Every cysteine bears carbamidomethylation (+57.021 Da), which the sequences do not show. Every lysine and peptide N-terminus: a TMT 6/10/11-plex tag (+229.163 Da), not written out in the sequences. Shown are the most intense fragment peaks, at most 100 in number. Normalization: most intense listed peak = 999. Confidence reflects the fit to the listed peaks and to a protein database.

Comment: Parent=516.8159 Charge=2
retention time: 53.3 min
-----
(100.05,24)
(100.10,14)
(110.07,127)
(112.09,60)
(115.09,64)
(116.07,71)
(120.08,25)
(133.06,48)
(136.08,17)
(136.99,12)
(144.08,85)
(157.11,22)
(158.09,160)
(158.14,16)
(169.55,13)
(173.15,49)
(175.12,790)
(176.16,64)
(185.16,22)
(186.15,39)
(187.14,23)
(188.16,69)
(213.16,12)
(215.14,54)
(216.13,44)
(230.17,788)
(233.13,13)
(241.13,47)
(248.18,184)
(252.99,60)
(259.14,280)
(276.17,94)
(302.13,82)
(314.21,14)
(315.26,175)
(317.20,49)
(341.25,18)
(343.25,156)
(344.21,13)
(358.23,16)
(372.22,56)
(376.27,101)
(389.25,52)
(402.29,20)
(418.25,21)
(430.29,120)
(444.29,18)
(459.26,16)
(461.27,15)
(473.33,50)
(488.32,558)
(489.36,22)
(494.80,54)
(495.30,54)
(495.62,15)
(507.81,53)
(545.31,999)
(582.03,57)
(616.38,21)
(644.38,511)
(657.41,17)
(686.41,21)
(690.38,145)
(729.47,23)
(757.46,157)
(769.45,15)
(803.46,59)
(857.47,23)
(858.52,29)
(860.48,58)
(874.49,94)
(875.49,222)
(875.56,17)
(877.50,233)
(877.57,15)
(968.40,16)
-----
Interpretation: ISDVITR (99%)
Mods: only the fixed ones
Monoisotopic mass: 1031.6178 Da
Explained intensity: 70%
Cleavages seen: 6 of 6
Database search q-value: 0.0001
Precursor neutral mass: 1031.617 Da
Stretches of unproven order: none
Peak annotations: b3 = 545.31; y1 = 175.12; tag ion = 230.17; y4 = 488.32; b4 = 644.38; y2-NH3 = 259.14; a1 = 315.26; y1-NH3 = 158.09; b5 = 757.46; b1 = 343.25; y6 = 690.38; b2 = 430.29; y2 = 276.17; SDV internal = 302.13; Imm-R-NH3 = 112.09; y3-NH3 = 372.22; IT internal = 215.14; prec-H2O^2 = 507.81; y3 = 389.25; b6 = 858.52; a5 = 729.47; IT-CO internal = 187.14; y1-H2O = 157.11; VI-CO internal = 185.16; a4 = 616.38; a2 = 402.29; VIT internal = 314.21; VI internal = 213.16

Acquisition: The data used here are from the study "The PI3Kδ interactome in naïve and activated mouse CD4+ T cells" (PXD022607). The origin of the sample is Mus musculus. Experimental condition: material: CD4+ T cell blasts; extract: streptavidin affinity purification; mixed: p110δ-AviTag vs control pull-down, unstimulated vs TCR-stimulated. Protease: trypsin. For these measurements the instrument was Q Exactive Plus and fragmentation was done by HCD.